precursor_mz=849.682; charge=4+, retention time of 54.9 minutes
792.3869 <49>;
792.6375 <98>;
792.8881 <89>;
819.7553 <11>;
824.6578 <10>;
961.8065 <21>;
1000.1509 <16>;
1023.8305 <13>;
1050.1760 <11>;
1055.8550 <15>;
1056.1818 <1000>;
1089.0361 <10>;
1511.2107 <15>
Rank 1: unidentified

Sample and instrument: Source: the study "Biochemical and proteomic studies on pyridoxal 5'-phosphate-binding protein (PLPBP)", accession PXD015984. The sample under study is from Homo sapiens. Sample conditions: treatment: DSSO cross-linking. Digestion of the proteins employed trypsin. Mass spectrometer: Orbitrap Fusion ETD. Fragmentation method: CID.